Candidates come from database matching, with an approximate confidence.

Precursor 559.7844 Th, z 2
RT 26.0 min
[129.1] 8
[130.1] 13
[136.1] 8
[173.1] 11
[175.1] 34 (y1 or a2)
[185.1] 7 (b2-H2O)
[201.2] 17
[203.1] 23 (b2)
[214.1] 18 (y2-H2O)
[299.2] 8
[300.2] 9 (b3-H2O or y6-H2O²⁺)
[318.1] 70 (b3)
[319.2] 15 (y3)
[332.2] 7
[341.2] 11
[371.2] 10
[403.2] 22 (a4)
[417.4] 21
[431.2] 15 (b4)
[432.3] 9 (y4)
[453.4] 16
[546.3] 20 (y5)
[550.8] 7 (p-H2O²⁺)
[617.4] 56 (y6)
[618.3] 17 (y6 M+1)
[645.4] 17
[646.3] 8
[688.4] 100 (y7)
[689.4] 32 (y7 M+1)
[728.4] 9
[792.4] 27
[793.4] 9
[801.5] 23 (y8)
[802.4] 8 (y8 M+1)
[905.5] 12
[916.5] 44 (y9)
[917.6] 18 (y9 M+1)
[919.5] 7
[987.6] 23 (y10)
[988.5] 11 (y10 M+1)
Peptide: MADIAANLSGR
Estimated confidence: very high, 99%
Formula: C45H79N15O16S | Mass error: -0.7 ppm | Intensity explained: 73% | Source protein: Iron-containing alcohol dehydrogenase (Ccel_0894, B8I8N3) | Location: 30-40 | Species: Ruminiclostridium cellulolyticum | Neutral mass: 1117.554 Da | Order not shown by the fragments: S9-R11

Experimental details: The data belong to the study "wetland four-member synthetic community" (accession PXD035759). The sample: organism: Ruminiclostridium cellulolyticum + Desulfovibrio vulgaris + Methanospirillum hungatei + Methanosaeta concilii; strain: H10 + Hildenborough + JF-1 + GP6; material: cells (quad-culture cell pellet); medium: modified VM medium with 10 g/L cellulose. The proteins underwent trypsin digestion. Instrument = LTQ Orbitrap Elite; fragmentation = HCD. Fragments were measured at unit resolution, so match them within 0.5 m/z.